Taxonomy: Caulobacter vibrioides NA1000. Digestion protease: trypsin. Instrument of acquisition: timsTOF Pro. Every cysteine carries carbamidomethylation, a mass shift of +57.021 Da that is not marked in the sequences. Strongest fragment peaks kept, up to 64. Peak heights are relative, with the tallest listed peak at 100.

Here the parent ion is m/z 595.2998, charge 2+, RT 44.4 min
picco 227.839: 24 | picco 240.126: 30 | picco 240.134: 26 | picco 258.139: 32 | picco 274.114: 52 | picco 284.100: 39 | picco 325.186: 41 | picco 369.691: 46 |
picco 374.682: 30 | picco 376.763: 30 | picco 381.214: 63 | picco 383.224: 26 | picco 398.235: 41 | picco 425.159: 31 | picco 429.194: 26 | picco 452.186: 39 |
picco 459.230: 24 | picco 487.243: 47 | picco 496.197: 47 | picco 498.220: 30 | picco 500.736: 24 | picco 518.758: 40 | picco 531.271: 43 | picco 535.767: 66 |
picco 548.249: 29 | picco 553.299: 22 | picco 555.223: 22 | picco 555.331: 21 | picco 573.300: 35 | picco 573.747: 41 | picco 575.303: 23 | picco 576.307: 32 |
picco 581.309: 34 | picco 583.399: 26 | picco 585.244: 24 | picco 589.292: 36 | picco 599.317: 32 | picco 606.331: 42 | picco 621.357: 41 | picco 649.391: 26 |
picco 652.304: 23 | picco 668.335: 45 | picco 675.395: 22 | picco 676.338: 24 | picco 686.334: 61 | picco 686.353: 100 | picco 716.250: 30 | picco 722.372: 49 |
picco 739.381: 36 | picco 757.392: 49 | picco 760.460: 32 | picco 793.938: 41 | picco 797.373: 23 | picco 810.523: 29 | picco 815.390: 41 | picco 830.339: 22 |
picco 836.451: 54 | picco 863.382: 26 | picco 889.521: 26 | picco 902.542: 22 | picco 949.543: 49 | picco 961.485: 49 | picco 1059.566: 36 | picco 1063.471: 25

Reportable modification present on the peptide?
No, none to report.

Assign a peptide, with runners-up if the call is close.
EVGFASAFSFK
Match probability: 0.99

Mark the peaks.
381.214 (y(3)), 581.309 (y(5)-H2O), 599.317 (y(5)), 668.335 (y(6)-H2O), 686.353 (y(6)), 739.381 (y(7)-H2O), 757.392 (y(7)), 961.485 (y(9))

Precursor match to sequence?
m/z calculated: 595.2980. Resulting error: +3.0 ppm.